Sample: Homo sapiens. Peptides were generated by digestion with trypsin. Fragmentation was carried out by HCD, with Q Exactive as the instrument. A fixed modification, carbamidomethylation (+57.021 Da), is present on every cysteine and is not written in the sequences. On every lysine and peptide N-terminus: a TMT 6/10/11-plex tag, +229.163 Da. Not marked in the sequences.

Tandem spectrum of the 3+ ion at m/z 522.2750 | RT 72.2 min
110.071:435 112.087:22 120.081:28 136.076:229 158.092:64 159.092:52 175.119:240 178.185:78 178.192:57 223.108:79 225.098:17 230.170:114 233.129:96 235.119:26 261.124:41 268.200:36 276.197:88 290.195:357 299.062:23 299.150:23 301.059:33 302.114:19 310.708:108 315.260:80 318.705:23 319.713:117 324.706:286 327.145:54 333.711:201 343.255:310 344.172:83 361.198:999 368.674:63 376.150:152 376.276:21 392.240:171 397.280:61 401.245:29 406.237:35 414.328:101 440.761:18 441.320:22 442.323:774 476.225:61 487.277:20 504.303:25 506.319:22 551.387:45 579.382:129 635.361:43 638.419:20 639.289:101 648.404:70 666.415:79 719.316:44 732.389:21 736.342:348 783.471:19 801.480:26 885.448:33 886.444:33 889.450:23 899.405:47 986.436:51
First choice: LVHSYPYDWR
Match probability: 0.99
Modifications: only the fixed ones; Formula: C72[13C]4H106N17[15N]O18; Precursor error: -0.3 ppm; Bond coverage: 9 of 9; Protein's organism: Homo sapiens; Observed mass: 1563.803 Da
Peaks accounted for:
y1 175.119
y2 361.198
y3 476.225
y4 639.289
y5 736.342
y5(2+) 368.674
y6 899.405
y7 986.436
b1 343.255
b2 442.323
b3 579.382
b3(2+) 290.195
b4 666.415
b4(2+) 333.711
y1-17 158.092
y2-17 344.172
y5-17 719.316
b4-18 648.404
b4-18(2+) 324.706
b5-18(2+) 406.237
a1 315.260
a2 414.328
a3 551.387
a4 638.419
internal HS 225.098
internal YP-28 233.129
internal YP 261.124
internal DW 302.114
internal PYD 376.150
immonium H 110.071
immonium R-17 112.087
immonium Y 136.076
immonium W 159.092
whole tag 230.170